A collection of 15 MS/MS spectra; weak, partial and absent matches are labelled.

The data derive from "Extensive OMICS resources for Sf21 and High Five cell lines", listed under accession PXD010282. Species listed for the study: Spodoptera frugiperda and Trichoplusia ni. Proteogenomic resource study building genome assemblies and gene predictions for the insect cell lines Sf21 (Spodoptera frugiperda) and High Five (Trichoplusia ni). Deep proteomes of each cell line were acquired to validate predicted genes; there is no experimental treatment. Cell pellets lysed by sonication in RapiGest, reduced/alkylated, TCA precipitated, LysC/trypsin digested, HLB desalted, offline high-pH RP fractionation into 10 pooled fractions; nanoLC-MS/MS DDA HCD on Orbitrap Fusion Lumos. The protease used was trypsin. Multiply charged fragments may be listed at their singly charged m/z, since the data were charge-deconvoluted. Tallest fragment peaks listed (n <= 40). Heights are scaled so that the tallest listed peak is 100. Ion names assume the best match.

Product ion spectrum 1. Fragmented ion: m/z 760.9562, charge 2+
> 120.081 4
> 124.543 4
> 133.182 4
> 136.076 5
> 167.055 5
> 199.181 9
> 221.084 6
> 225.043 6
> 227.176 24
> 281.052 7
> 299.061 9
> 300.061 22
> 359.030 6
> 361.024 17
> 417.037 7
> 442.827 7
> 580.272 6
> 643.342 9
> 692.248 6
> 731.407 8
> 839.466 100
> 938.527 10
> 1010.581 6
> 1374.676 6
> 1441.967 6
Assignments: [(643.342, "y(6)"), (839.466, "y(8) +PV"), (938.527, "y(9) +V"), (227.176, "b(2) +LL"), (199.181, "a(2)"), (580.272, "int PVGPDN")]
Ranked matches: {"LLLTAAVPVGPDNIK": "90%"}
Chemical formula: C70H121N17O20
Calculated monoisotopic mass: 1519.8974 Da
Backbone bonds with an ion: 4 of 14

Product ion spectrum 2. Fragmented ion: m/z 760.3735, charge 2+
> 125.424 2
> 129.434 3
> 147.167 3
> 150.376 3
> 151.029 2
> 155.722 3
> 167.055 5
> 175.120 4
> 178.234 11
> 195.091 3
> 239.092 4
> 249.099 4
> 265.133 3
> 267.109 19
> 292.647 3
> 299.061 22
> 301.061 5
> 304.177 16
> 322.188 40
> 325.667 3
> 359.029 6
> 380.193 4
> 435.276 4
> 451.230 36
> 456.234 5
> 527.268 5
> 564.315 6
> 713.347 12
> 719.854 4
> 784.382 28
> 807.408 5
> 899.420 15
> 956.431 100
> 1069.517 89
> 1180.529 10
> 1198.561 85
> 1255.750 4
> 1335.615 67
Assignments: [(175.120, "y(1) +R"), (456.234, "y(4) +GHS"), (527.268, "y(5) +A"), (713.347, "y(6) +W"), (784.382, "y(7) +A"), (899.420, "y(8) +D"), (956.431, "y(9) +G"), (1069.517, "y(10) +L"), (1198.561, "y(11) +E"), (1335.615, "y(12) +H"), (322.188, "b(3) +ALH"), (451.230, "b(4) +E"), (564.315, "b(5) +L"), (807.408, "b(8) +GDA"), (304.177, "b(3)-18"), (249.099, "int HE-18"), (267.109, "int HE"), (380.193, "int LHE")]
Ranked matches: {"ALHELGDAWAGHSR": "99%"}
Chemical formula: C66H98N22O20
Calculated monoisotopic mass: 1518.7328 Da
Backbone bonds with an ion: 10 of 13
Protein match: Tyrosine-protein phosphatase non-receptor type 9 (LOC113503407, A0A7E5WK41)

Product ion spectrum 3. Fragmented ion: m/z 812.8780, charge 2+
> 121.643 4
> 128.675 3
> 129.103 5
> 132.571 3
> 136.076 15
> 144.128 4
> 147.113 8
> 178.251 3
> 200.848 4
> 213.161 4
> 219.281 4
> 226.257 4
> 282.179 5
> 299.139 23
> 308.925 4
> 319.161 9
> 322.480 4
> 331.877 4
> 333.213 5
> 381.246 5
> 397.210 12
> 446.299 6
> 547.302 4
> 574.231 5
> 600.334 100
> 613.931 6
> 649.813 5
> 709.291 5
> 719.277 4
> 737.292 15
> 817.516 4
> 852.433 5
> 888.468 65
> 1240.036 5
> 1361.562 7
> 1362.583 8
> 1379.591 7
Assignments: [(147.113, "y(1) +K"), (333.213, "y(3) +SV"), (446.299, "y(4) +L"), (888.468, "y(8)"), (649.813, "y(12)(2+)"), (737.292, "b(6)"), (1379.591, "b(12)"), (129.103, "y(1)-18"), (719.277, "b(6)-18"), (1361.562, "b(12)-18"), (299.139, "a(2)"), (709.291, "a(6)"), (136.076, "Imm-Y")]
Ranked matches: {"YYGESHPTEDLSVK": "85%", "something else": "15%"}
Chemical formula: C72H105N17O26
Calculated monoisotopic mass: 1623.7417 Da
Backbone bonds with an ion: 6 of 13

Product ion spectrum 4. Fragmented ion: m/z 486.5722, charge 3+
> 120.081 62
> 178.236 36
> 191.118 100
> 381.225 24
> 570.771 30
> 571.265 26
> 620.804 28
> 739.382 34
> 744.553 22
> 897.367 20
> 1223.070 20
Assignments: [(381.225, "y(3) +PHK"), (191.118, "y(3)(2+)"), (739.382, "y(6) +DDK"), (570.771, "y(10)(2+)"), (120.081, "Imm-F")]
Ranked matches: {"AFVADSQDDKPHK": "90%"}
Chemical formula: C63H96N18O22
Calculated monoisotopic mass: 1456.6947 Da
Backbone bonds with an ion: 3 of 12

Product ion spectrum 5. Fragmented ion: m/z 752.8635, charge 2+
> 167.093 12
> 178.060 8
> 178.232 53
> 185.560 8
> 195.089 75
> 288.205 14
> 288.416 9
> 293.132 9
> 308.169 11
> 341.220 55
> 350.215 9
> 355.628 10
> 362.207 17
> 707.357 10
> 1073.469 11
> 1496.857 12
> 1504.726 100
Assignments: [(362.207, "y(3) +SQK"), (195.089, "b(2) +GH"), (308.169, "b(3) +I"), (167.093, "a(2)"), (1504.726, "p")]
Ranked matches: {"GHIDNM(+15.99)IQFASQK": "90%"}
Chemical formula: C64H101N19O21S
Calculated monoisotopic mass: 1503.7140 Da
Backbone bonds with an ion: 3 of 12
Protein match: Gem-associated protein 5-like (LOC113507272, A0A7E5WYK4)

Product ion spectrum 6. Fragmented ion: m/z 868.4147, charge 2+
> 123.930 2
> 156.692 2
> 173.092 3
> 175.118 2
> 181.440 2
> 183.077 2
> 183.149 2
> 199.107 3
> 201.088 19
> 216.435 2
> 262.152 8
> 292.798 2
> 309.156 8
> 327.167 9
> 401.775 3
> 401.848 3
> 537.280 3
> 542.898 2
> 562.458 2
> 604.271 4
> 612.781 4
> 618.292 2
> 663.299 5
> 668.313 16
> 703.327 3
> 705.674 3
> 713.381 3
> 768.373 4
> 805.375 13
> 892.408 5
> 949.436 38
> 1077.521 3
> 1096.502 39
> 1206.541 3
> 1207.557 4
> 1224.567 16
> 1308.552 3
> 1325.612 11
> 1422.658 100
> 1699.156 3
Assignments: [(175.118, "y(1) +R"), (262.152, "y(2) +S"), (537.280, "y(4) +FQ"), (668.313, "y(5) +M"), (805.375, "y(6) +H"), (892.408, "y(7) +S"), (949.436, "y(8) +G"), (1096.502, "y(9) +F"), (1224.567, "y(10) +Q"), (612.781, "y(10)(2+)"), (1325.612, "y(11) +T"), (663.299, "y(11)(2+)"), (1422.658, "y(12) +P"), (768.373, "y(13)(2+) +L"), (201.088, "b(2) +EA"), (1206.541, "y(10)-18"), (604.271, "y(10)-17(2+)"), (703.327, "y(12)-17(2+)"), (183.077, "b(2)-18"), (173.092, "a(2)"), (199.107, "int PT"), (309.156, "int PTQ-18"), (327.167, "int PTQ"), (618.292, "int PTQFGS")]
Ranked matches: {"EALPTQFGSHMFQSR": "99%"}
Chemical formula: C76H114N22O23S
Calculated monoisotopic mass: 1734.8148 Da
Backbone bonds with an ion: 12 of 14
Protein match: Transcription initiation factor TFIID subunit 7-like (LOC113504832, A0A7E5WQR1)

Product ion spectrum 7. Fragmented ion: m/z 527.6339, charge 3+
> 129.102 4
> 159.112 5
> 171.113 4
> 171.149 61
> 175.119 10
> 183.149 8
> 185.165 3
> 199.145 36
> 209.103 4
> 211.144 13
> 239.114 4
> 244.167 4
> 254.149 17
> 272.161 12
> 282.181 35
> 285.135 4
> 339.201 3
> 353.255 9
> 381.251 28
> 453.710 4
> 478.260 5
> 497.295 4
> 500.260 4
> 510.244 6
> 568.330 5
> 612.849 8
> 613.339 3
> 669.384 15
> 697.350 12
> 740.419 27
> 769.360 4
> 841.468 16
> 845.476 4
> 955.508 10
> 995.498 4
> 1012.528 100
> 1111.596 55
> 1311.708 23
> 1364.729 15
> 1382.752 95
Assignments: [(175.119, "y(1) +R"), (497.295, "y(4) +GHK"), (568.330, "y(5) +A"), (669.384, "y(6) +T"), (955.508, "y(9) +NTA"), (478.260, "y(9)(2+)"), (1012.528, "y(10) +G"), (1111.596, "y(11) +V"), (612.849, "y(12)(2+) +L"), (1311.708, "y(13) +S"), (1382.752, "y(14) +A"), (199.145, "b(2) +VV"), (841.468, "b(9)"), (995.498, "y(10)-17"), (1364.729, "y(14)-18"), (339.201, "b(4)-18"), (171.149, "a(2)"), (171.113, "int VA"), (254.149, "int ASL-18"), (272.161, "int ASL")]
Ranked matches: {"VVASLVGNTATAGHKR": "99%"}
Chemical formula: C67H117N23O21
Calculated monoisotopic mass: 1579.8794 Da
Backbone bonds with an ion: 11 of 15
Protein match: Protein argonaute-2-like (LOC113497680, A0A7E5VYF7)

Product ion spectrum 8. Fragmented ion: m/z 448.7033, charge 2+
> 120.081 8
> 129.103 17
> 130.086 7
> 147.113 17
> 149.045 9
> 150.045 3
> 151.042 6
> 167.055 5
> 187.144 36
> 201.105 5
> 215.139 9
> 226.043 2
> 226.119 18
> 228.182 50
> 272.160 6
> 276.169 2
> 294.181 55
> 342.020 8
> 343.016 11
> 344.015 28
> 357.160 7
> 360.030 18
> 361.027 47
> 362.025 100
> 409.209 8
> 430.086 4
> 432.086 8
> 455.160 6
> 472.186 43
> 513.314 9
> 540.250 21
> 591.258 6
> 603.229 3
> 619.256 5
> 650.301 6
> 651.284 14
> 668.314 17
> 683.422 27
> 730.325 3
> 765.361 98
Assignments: [(147.113, "y(1) +K"), (294.181, "y(2) +F"), (409.209, "y(3) +D"), (540.250, "y(4) +M"), (668.314, "y(5) +Q"), (765.361, "y(6) +P"), (357.160, "b(3) +MPQ"), (603.229, "b(5) +MD"), (129.103, "y(1)-18"), (130.086, "y(1)-17"), (276.169, "y(2)-18"), (650.301, "y(5)-18"), (651.284, "y(5)-17"), (201.105, "a(2)"), (472.186, "int PQMD"), (619.256, "int PQMDF"), (120.081, "Imm-F")]
Ranked matches: {"MPQMDFK": "99%"}
Chemical formula: C39H61N9O11S2
Calculated monoisotopic mass: 895.3932 Da
Backbone bonds with an ion: 6 of 6
Protein match: 26S proteasome non-ATPase regulatory subunit 1 (LOC118267453, A0A2H1W0Q6)

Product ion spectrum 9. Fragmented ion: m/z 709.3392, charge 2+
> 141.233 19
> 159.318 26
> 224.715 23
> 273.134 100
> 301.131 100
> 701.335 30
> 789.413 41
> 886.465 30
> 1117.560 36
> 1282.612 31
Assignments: [(789.413, "y(7)"), (1117.560, "y(10) +DNV"), (301.131, "b(2) +HY"), (701.335, "y(6)-17"), (273.134, "a(2)")]
Ranked matches: {"HYDNVASINEQK": "60%", "something else": "40%"}

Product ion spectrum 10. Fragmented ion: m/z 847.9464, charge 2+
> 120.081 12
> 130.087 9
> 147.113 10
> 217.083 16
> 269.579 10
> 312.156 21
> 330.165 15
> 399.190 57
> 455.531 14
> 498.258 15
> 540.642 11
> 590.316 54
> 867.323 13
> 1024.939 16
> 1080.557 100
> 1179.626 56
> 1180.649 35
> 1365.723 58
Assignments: [(147.113, "y(1) +K"), (590.316, "y(5)"), (1080.557, "y(9)"), (1179.626, "y(10) +V"), (1365.723, "y(12) +SV"), (217.083, "b(2) +DT"), (330.165, "b(3) +I"), (130.087, "y(1)-17"), (312.156, "b(3)-18"), (399.190, "b(4)-18"), (498.258, "b(5)-18"), (120.081, "Imm-F")]
Ranked matches: {"DTISVVTEFISQEVK": "90%"}
Chemical formula: C75H123N17O27
Calculated monoisotopic mass: 1693.8774 Da
Backbone bonds with an ion: 6 of 14
Protein match: Nesprin-1-like isoform X1 (LOC113497210, A0A7E5VVT2)

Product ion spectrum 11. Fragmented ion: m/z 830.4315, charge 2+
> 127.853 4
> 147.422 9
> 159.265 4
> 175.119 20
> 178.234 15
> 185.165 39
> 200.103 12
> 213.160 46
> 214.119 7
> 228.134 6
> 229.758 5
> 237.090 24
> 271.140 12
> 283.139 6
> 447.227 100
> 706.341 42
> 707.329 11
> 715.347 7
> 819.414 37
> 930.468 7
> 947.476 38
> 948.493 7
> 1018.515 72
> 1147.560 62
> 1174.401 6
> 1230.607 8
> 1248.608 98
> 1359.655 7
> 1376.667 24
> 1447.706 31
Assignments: [(175.119, "y(1) +R"), (706.341, "y(6)"), (819.414, "y(7) +L"), (947.476, "y(8) +Q"), (1018.515, "y(9) +A"), (1147.560, "y(10) +E"), (1248.608, "y(11) +T"), (1376.667, "y(12) +Q"), (1447.706, "y(13) +A"), (213.160, "b(2) +VL"), (1230.607, "y(11)-18"), (715.347, "y(13)-18(2+)"), (185.165, "a(2)"), (200.103, "int AQ")]
Ranked matches: {"VLAQTEAQLSSEIDR": "99%"}
Chemical formula: C69H118N20O27
Calculated monoisotopic mass: 1658.8475 Da
Backbone bonds with an ion: 9 of 14
Protein match: Uncharacterized protein LOC113505805 isoform X1 (LOC113505805, A0A7E5WUC8)

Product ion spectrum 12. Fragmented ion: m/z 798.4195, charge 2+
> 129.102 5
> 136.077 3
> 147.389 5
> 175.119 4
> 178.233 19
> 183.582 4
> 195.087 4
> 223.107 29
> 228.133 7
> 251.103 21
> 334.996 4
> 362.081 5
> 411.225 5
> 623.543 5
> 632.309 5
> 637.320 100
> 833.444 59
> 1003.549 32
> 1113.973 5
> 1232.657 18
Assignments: [(411.225, "y(3) +TYK"), (637.320, "y(5) +PE"), (833.444, "y(7) +PV"), (1003.549, "y(9) +GL"), (1232.657, "y(11) +TQ"), (251.103, "b(2) +SY"), (129.102, "y(1)-18"), (632.309, "b(6)-18"), (223.107, "a(2)"), (136.077, "Imm-Y")]
Ranked matches: {"SYITQGLPVPETYK": "90%"}
Chemical formula: C74H114N16O23
Calculated monoisotopic mass: 1594.8243 Da
Backbone bonds with an ion: 6 of 13

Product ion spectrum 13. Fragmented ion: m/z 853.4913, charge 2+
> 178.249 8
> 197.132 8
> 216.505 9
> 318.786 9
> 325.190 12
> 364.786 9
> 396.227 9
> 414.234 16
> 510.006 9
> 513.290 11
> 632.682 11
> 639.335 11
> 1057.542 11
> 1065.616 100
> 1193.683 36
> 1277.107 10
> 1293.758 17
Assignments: [(1065.616, "y(9)"), (1193.683, "y(10) +Q"), (414.234, "b(5)"), (513.290, "y(4)-18"), (325.190, "b(4)-18"), (396.227, "b(5)-18")]
Ranked matches: {"AVATAVQPLNPLWAVR": "60%", "something else": "40%"}

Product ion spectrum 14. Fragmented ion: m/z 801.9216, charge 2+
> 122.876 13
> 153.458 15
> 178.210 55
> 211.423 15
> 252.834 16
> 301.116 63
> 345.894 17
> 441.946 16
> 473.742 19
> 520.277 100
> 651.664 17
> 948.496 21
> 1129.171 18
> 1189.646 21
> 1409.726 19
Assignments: [(520.277, "y(4)"), (948.496, "y(8)"), (1189.646, "y(10) +QI"), (301.116, "b(3) +DGQ")]
Ranked matches: {"DGQLQIVEVTPFEK": "90%"}
Chemical formula: C72H115N17O24
Calculated monoisotopic mass: 1601.8301 Da
Backbone bonds with an ion: 4 of 13

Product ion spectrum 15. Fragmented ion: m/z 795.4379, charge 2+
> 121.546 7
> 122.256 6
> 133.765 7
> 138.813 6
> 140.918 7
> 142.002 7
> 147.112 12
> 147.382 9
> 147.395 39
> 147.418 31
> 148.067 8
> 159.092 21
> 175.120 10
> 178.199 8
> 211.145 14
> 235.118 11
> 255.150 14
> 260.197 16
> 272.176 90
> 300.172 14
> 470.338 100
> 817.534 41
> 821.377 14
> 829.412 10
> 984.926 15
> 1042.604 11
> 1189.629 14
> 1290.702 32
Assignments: [(147.112, "y(1) +K"), (260.197, "y(2) +L"), (470.338, "y(4) +PL"), (817.534, "y(7) +PHI"), (1290.702, "y(11)"), (300.172, "b(2) +WL"), (1042.604, "y(9)-18"), (272.176, "a(2)"), (211.145, "int IP"), (235.118, "int PH"), (159.092, "Imm-W")]
Ranked matches: {"WLTEENPHIPLLK": "85%", "WLTEENPHIPLIK": "5%"}
Chemical formula: C75H116N18O20
Calculated monoisotopic mass: 1588.8613 Da
Backbone bonds with an ion: 5 of 12